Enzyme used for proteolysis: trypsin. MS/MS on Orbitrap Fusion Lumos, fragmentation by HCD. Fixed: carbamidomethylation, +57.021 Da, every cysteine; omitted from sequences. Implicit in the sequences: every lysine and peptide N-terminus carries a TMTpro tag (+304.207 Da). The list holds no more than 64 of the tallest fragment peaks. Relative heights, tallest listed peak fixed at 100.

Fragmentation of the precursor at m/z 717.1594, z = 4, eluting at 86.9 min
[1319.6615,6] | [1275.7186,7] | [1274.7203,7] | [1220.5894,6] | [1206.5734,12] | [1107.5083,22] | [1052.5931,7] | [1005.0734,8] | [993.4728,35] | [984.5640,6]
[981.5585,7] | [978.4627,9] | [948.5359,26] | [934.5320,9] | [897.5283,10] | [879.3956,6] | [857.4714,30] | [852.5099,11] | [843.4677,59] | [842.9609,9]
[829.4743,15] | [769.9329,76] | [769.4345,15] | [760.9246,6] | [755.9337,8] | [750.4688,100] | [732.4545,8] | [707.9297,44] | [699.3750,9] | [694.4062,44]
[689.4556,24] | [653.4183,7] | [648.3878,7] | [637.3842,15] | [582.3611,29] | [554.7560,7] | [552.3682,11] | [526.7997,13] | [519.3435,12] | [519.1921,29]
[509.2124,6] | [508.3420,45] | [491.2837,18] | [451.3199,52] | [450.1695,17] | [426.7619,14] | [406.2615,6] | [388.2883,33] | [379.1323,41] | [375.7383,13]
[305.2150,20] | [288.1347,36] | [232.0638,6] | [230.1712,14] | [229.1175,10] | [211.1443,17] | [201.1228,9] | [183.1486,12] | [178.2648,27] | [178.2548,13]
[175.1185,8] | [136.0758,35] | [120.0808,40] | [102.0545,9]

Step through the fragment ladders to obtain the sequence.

With m/z 717.1594 and charge 4+, the precursor has a neutral mass of 2864.608 Da.

Reading from the C-terminal end, the y series starts at water plus a proton (19.018):
y1 451.3199: +432.3021 = K(+304.21)
y2 508.3420: +57.0221 = G
y3 637.3842: +129.0422 = E
y4 694.4062: +57.0220 = G
y5 857.4714: +163.0652 = Y
Last y -> MH+ (whole peptide): 2008.14 = a gap, not read here

b ladder from the N-terminus, baseline proton = 1.007:
b1 406.2615: +405.2542 = T with the terminal +304.21
b2 519.3435: +113.0820 = L/I
b3 648.3878: +129.0443 = E
b ion 993.4728: +345.0850 = a gap, not read here

Between the cleavages of b 993.4728 and y 857.4714, by the precursor mass: 1015.68 = a gap, not read here

Together the steps give TLE[345.0850 Da][1015.68 Da]YGEGK, with each open stretch written as its mass. L is written for L/I.

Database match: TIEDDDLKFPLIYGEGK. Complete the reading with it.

DDD weighs 345.081, for the gap of 345.0850.
LK[TMTpro]FPLI weighs 1015.675, for the gap of 1015.68.
The peptide's calculated mass is 2864.599 Da.

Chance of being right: 99%
Fragment annotation: 451.3199 = y1 +K; 508.3420 = y2 +G; 637.3842 = y3 +E; 694.4062 = y4 +G; 857.4714 = y5 +Y; 406.2615 = b1 +T; 519.3435 = b2 +I; 648.3878 = b3 +E; 993.4728 = b6 +DDD; 769.9329 = b8(2+) +LK; 843.4677 = b9(2+) +F; 948.5359 = b11(2+) +PL; 1005.0734 = b12(2+) +I; 760.9246 = b8-H2O(2+); 102.0545 = Imm-E; 120.0808 = Imm-F; 136.0758 = Imm-Y; 305.2150 = whole tag